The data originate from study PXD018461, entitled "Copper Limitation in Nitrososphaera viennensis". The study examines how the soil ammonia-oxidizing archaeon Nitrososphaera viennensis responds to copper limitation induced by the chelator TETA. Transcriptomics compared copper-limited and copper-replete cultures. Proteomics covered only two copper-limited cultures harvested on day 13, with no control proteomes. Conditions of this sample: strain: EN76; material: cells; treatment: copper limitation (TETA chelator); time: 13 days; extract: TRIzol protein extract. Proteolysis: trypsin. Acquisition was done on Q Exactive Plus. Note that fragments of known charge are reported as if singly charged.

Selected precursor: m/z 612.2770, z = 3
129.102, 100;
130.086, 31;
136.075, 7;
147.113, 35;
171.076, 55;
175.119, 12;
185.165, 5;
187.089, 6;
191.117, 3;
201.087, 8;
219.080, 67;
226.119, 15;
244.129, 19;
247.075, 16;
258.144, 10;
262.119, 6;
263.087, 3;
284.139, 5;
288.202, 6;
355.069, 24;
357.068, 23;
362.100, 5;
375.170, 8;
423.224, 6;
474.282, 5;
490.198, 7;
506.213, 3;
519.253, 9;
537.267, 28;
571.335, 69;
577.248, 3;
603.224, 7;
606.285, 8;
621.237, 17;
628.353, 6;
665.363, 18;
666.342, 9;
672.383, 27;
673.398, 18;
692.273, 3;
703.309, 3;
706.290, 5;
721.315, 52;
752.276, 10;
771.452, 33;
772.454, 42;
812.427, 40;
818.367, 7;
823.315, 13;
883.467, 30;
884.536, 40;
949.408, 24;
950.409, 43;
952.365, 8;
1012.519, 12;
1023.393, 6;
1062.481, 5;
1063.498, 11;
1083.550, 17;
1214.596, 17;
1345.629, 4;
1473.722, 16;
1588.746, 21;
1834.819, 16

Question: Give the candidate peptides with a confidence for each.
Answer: DMDKMMAEAFKNFEK
Match probability: 99%

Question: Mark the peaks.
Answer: 129.102 [y1-18], 130.086 [y1-17], 147.113 [y1], 219.080 [a2], 247.075 [b2], 258.144 [y2-18], 362.100 [b3], 375.170 [MDK internal], 423.224 [y3], 490.198 [b4], 506.213 [MDKM internal], 519.253 [y4-18], 537.267 [y4], 603.224 [b5-18], 621.237 [b5], 665.363 [y5], 752.276 [b6], 812.427 [y6], 823.315 [b7], 883.467 [y7], 952.365 [b8], 1012.519 [y8], 1023.393 [b9], 1083.550 [y9], 1214.596 [y10], 1345.629 [y11], 1473.722 [y12], 1588.746 [y13], 1834.819 [precursor]

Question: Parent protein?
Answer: Heat shock protein Hsp20 (hsp20-4, A0A060HNB5), residues 26 to 40.

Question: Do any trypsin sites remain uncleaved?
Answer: Cleavage did not occur after K4 and K11; the total is 2.